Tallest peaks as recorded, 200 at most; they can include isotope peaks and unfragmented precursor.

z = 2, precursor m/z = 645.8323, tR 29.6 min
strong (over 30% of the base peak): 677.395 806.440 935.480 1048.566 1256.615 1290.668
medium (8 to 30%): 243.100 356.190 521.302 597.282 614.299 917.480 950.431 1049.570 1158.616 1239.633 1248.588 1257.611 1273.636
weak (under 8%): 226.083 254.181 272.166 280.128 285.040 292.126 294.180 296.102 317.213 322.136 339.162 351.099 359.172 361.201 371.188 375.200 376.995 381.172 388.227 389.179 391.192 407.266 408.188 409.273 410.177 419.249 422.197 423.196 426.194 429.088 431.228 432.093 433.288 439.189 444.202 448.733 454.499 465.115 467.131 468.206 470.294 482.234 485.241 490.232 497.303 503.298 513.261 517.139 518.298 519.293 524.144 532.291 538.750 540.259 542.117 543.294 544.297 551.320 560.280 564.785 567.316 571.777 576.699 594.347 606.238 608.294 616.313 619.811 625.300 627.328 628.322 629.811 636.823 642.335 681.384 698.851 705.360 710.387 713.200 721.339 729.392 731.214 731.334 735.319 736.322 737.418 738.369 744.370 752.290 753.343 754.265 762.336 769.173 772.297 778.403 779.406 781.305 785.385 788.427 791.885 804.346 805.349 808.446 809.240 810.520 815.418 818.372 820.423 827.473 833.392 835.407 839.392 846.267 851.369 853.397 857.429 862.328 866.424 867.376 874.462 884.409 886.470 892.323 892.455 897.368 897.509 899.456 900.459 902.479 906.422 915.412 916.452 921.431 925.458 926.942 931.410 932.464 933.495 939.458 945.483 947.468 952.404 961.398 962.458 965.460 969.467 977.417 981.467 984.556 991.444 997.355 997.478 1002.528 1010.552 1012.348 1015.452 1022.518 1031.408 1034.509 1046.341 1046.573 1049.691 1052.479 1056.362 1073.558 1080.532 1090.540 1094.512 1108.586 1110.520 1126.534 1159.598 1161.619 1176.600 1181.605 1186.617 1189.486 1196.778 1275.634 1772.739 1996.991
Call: NQLEEGVNLFK
Assignment confidence: 99%
Calculated mass: 1289.6616 Da
Precursor mass error: -8.9 ppm
Explained intensity: 51%
Bond coverage: 8 of 10
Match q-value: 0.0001
Protein match: Coatomer subunit alpha (PDIGIT_LOCUS8396, A0A9W4XRX3)
Position in protein: 1014-1024
Protein's organism: Periconia digitata
Neutral mass: 1289.650 Da
Explained peaks:
b2-NH3 226.08
y2 294.18
b3-NH3 339.16
b3 356.19
QLE internal 371.19
NLF internal 375.20
y3 407.27
b4-NH3 468.21
b4 485.24
y4-H2O 503.30
y4 521.30
precursor-H2O(2+) 636.82
y6 677.40
b7-NH3 753.34
y7-H2O 788.43
y7 806.44
b8-NH3 867.38
b8 884.41
y8-H2O 917.48
y8 935.48
b9 997.48
y9 1048.57
y9 isotope 1049.57
b10-H2O 1126.53
y10-H2O 1158.62
y10-NH3 1159.60
y10 1176.60
precursor 1290.67

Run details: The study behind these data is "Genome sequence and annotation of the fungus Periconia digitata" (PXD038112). Sample organism: Periconia digitata. Sample conditions: strain: Y3 (CNCM I-4278); material: mycelium. Cleaved with trypsin. Source instrument: timsTOF Pro.